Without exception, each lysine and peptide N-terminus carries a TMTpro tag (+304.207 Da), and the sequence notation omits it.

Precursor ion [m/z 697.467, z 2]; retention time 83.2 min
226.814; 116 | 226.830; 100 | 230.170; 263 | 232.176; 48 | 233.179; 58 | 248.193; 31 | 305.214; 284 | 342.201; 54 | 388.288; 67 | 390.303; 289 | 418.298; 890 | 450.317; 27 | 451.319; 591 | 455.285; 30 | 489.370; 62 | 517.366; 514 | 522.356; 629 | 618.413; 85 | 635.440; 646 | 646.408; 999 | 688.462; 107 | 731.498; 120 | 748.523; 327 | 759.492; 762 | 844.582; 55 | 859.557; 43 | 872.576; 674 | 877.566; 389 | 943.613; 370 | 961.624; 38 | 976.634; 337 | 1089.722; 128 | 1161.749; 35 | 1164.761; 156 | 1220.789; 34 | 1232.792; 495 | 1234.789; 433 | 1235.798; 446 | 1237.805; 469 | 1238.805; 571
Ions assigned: 451.319 = y1; 522.356 = y2; 635.440 = y3; 748.523 = y4; 877.566 = y5; 976.634 = y6; 418.298 = b1; 517.366 = b2; 646.408 = b3; 759.492 = b4; 872.576 = b5; 943.613 = b6; 731.498 = y4-NH3; 859.557 = y5-H2O; 390.303 = a1; 489.370 = a2; 618.413 = a3; 844.582 = a5; 688.462 = precursor-H2O++; 342.201 = int. VEI; 455.285 = int. VEIL; 305.214 = whole tag
Sequence: LVEILAK
Certainty: 0.95
Not ruled out: none
Mods: only the fixed ones
Formula: C53[13C]14H118N10[15N]4O16
Protein: Pmm protein (pmm, Q6MRQ8)
Location: 345-351
Order not shown by the fragments: none

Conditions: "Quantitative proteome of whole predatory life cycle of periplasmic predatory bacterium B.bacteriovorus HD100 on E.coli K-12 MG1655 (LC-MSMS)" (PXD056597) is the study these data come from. The sample analysed here came from Bdellovibrio bacteriovorus HD100. Sample conditions: strain: HD100 and K-12 MG1655; material: cell pellet; genotype: wild type; medium: Ca/HEPES buffer. Proteolysis was carried out with trypsin. The experiment used Orbitrap Fusion Lumos as its mass spectrometer.